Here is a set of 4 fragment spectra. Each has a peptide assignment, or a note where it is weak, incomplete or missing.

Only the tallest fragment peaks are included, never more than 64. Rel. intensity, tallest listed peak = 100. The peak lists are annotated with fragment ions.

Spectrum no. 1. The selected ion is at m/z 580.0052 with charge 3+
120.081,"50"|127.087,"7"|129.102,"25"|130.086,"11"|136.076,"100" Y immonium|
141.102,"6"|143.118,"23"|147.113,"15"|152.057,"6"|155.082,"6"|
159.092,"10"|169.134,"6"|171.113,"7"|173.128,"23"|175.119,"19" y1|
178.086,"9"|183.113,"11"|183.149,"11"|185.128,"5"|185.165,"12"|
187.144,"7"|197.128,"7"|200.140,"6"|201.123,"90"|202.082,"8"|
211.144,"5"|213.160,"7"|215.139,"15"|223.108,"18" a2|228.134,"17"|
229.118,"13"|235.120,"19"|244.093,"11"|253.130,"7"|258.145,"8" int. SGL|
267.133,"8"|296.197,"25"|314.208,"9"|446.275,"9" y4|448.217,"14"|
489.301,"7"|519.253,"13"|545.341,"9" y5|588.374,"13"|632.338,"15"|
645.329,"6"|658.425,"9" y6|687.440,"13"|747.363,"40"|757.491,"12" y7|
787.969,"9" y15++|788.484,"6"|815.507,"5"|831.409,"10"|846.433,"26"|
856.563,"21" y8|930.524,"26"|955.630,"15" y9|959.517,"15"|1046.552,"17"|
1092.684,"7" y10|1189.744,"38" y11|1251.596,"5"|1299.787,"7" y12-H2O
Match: YSGLQPHVVVLVATVR
Reliability: 99%
Elemental formula: C80H132N22O21
Share of listed intensity explained: 28%

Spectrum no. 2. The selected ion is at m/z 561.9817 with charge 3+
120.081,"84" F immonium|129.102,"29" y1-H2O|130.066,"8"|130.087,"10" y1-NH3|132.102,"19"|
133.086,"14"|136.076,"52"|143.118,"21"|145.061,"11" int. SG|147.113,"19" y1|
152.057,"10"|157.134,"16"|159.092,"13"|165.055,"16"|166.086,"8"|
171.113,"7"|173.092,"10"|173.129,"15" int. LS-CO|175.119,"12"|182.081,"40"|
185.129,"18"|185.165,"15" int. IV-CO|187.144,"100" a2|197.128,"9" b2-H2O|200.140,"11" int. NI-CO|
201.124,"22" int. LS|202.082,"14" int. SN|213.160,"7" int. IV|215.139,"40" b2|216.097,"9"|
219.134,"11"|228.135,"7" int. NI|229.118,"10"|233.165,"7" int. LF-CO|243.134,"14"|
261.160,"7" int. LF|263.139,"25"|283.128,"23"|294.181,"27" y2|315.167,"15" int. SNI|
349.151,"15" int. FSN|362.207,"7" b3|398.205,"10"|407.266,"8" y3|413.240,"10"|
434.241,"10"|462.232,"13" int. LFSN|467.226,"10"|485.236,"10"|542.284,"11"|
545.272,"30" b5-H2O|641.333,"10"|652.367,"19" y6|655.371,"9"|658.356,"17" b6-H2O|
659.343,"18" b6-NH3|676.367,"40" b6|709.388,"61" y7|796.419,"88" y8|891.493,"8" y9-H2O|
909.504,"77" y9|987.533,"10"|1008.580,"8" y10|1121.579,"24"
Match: TLFSNIVLSGGSTLFK
Reliability: 99%
Elemental formula: C78H126N18O23
Share of listed intensity explained: 65%

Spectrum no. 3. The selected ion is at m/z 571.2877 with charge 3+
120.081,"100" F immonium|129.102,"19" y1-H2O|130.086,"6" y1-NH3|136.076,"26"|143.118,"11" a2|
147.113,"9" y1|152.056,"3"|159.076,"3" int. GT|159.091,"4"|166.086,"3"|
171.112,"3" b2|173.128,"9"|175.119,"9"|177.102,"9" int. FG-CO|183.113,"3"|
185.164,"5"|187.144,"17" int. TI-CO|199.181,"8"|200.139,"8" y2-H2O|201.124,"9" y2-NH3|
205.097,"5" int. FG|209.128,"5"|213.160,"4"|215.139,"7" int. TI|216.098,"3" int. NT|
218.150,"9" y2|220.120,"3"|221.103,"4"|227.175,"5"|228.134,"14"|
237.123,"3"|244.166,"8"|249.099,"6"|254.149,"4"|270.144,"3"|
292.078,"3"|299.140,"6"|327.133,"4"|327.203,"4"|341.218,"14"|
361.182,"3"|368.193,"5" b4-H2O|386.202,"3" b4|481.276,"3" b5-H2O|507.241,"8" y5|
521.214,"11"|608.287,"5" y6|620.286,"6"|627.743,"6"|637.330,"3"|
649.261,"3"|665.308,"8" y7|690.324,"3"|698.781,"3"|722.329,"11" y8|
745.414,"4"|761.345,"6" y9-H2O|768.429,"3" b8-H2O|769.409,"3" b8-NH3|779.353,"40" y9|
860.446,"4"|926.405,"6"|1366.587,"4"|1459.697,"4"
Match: LGNTISSLFGGGTSSDAK
Reliability: 99%
Elemental formula: C72H118N20O28
Share of listed intensity explained: 58%

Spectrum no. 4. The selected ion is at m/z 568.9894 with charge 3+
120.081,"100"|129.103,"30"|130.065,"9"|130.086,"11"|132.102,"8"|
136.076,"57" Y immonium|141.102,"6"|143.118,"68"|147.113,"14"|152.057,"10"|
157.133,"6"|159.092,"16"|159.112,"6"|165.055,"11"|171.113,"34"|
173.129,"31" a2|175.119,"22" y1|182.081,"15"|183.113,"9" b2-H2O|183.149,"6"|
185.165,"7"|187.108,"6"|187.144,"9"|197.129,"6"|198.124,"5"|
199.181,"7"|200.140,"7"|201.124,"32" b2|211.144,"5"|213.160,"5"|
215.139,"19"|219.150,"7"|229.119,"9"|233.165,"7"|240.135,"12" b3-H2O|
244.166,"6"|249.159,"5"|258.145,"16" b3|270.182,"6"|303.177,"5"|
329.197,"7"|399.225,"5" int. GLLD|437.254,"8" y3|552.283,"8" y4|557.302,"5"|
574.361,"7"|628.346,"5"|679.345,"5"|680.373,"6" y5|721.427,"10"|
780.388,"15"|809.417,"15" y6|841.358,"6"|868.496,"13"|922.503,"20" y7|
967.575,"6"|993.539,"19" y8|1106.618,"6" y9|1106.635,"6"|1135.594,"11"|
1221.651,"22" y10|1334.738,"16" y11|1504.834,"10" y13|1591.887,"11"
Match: VTGLLDLALEKDYVR
Reliability: 80%
Alternatives: LSGLLDLALEKDYVR 10%
The evidence is split between these peptides.

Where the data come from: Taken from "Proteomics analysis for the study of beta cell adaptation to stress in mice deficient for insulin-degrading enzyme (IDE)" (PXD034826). The sample is from Mus musculus. Digestion protease: trypsin. These spectra were measured on timsTOF. Fragment m/z values are singly charged equivalents where a charge could be assigned, and as recorded otherwise.